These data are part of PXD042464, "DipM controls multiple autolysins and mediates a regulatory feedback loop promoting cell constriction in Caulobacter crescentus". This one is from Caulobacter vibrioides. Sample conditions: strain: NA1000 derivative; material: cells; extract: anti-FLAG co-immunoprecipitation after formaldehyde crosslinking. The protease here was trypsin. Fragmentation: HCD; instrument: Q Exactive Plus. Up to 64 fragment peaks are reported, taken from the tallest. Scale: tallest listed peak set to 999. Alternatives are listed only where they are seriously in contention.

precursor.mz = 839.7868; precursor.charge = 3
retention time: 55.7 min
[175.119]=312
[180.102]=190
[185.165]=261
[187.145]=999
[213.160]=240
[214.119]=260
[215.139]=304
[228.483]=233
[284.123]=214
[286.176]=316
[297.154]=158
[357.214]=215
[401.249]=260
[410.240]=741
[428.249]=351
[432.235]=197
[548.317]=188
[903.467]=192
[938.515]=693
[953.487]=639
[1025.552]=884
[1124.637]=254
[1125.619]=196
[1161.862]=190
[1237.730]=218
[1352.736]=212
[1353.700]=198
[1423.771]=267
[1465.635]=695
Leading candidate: TIAAAIAPDAQAADLVSPGHVFP[Oxidation]LR (0.70)
Precursor neutral mass: 2516.339 Da
Labelled peaks: 175.119 y1, 185.165 int. LV-CO, 187.145 a2, 213.160 int. LV, 214.119 int. AAA, 215.139 b2, 284.123 int. APD, 286.176 b3, 357.214 b4, 401.249 y3, 410.240 b5-H2O, 428.249 b5, 548.317 y4, 938.515 y8, 953.487 y18^2, 1025.552 y9, 1124.637 y10, 1352.736 y12, 1423.771 y13